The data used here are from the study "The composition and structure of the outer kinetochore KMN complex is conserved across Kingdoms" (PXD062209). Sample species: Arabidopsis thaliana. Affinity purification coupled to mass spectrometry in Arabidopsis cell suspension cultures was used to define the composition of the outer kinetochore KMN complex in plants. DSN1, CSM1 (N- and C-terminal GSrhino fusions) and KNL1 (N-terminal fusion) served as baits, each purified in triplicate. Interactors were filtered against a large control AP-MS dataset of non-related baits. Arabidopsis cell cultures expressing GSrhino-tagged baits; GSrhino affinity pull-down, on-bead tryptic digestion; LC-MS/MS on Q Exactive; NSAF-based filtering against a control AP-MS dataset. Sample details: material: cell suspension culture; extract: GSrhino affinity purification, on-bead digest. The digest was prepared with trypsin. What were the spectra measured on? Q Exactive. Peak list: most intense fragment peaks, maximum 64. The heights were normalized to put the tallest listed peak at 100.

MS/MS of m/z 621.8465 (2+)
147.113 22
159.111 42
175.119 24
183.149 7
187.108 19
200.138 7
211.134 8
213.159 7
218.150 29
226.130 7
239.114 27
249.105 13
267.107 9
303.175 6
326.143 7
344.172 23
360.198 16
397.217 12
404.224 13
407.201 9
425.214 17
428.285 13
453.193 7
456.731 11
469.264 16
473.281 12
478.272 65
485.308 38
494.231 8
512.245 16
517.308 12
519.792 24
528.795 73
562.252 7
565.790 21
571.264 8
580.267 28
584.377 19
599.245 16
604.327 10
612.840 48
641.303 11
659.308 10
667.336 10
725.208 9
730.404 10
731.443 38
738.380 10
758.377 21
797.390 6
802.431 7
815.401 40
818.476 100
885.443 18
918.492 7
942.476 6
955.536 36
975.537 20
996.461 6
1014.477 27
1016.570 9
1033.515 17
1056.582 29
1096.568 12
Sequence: SVTHSFVGPLAK [near certain]
Modifications: none | Precursor mass error: +1.3 ppm | Intensity explained: 67%
Ion assignments: 818.48 -> y8, 528.80 -> y10 2+, 478.27 -> y9 2+, 612.84 -> p-H2O 2+, 159.11 -> a2, 815.40 -> b8, 485.31 -> y5, 731.44 -> y7, 955.54 -> y9, 1056.58 -> y10, 218.15 -> y2, 239.11 -> internal-TH, 519.79 -> y10-H2O 2+, 147.11 -> y1, 758.38 -> b7, 584.38 -> y6, 187.11 -> b2, 425.21 -> b4, 512.25 -> b5, 469.26 -> y9-H2O 2+, 428.29 -> y4, 397.22 -> a4, 1096.57 -> b11, 456.73 -> b9 2+, 641.30 -> b6-H2O, 659.31 -> b6, 407.20 -> b4-H2O, 494.23 -> b5-H2O, 200.14 -> y2-H2O, 326.14 -> internal-THS, 797.39 -> b8-H2O